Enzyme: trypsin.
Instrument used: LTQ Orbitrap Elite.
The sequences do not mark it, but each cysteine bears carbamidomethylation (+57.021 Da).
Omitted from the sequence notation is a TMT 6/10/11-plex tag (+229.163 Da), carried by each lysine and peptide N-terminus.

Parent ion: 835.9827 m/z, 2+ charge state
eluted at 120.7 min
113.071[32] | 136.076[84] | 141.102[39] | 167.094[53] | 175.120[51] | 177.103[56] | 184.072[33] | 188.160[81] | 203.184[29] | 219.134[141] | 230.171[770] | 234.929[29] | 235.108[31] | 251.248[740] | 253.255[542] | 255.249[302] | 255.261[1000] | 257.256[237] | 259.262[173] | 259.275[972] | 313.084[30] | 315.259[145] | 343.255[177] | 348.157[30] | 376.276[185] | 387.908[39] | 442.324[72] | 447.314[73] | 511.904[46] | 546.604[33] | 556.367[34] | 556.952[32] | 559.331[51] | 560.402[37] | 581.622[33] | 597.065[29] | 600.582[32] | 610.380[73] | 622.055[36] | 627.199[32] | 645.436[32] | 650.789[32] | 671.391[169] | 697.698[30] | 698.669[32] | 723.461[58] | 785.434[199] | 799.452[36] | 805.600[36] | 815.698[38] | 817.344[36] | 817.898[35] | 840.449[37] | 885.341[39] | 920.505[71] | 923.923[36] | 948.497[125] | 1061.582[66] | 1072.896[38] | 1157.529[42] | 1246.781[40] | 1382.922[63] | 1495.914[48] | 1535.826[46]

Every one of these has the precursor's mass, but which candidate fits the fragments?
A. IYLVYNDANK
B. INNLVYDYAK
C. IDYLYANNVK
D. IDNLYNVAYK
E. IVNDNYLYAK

E; IVNDNYLYAK. b and y ions matched in the spectrum: 2 for A, 5 for B, 2 for C, 4 for D and 11 for E.

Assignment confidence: 99%
Marked peaks: 136.08 is imm Y, 230.17 is whole tag, 315.26 is a1, 343.26 is b1, 376.28 is y1, 442.32 is b2, 447.31 is y2, 556.37 is b3, 610.38 is y3, 671.39 is b4, 723.46 is y4, 785.43 is b5, 920.51 is a6, 948.50 is b6, 1061.58 is b7